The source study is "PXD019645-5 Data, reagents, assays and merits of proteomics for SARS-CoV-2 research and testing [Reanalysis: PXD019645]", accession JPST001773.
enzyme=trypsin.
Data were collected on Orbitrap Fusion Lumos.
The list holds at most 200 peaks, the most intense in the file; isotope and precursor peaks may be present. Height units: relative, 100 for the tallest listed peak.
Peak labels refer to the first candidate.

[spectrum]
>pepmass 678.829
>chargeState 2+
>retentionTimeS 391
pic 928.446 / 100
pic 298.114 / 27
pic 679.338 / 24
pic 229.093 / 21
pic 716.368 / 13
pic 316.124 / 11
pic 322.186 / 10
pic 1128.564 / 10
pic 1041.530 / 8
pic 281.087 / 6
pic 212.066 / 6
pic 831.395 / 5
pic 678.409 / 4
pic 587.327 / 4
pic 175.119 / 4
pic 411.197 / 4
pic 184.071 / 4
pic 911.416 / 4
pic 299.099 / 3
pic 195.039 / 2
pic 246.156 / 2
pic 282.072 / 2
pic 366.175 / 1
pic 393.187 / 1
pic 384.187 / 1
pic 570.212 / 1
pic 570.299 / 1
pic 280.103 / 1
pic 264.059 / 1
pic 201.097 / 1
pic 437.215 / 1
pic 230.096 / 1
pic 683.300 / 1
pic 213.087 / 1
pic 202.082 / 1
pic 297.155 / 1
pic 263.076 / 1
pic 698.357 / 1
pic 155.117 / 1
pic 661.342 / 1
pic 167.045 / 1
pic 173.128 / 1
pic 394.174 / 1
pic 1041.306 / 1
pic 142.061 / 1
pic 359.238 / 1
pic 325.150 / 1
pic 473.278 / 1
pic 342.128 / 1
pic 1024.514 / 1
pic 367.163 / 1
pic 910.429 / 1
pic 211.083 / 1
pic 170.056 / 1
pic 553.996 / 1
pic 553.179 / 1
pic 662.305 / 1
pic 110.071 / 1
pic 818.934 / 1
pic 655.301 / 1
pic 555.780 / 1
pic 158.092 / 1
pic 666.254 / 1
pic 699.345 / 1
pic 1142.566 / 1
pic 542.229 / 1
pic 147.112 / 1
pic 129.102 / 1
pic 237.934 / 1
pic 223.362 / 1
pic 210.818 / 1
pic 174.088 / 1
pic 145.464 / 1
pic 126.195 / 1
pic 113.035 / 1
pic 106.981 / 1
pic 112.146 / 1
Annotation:
m/z 928.446: y8
m/z 298.114: b3-H2O
m/z 229.093: b2
m/z 716.368: y6
m/z 316.124: b3
m/z 1128.564: y10
m/z 1041.530: y9
m/z 212.066: b2-NH3
m/z 831.395: y7
m/z 587.327: y5
m/z 175.119: y1
m/z 411.197: b4-H2O
m/z 184.071: internal-NS-H2O
m/z 911.416: y8-NH3
m/z 299.099: b3-NH3
m/z 246.156: y2
m/z 570.212: internal-PDENN
m/z 570.299: y5-NH3
m/z 201.097: a2
m/z 230.096: b2 13C
m/z 683.300: internal-PDENNI
m/z 213.087: internal-PD
m/z 202.082: internal-NS
m/z 698.357: y6-H2O
m/z 359.238: y3
m/z 473.278: y4
m/z 342.128: internal-PDE
m/z 1024.514: y9-NH3
m/z 910.429: y8-H2O
m/z 211.083: b2-H2O
m/z 555.780: y10-H2O++
m/z 158.092: y1-NH3
m/z 699.345: y6-NH3
m/z 174.088: internal-NS-CO
Call: NNSLPDENNIAR, probability 99%
Elemental formula: C54H89N19O22
Calculated monoisotopic mass: 1355.6430 Da
Share of listed intensity explained: 77%
Bonds covered: 10 of 11
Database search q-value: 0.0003
Order taken from the database: none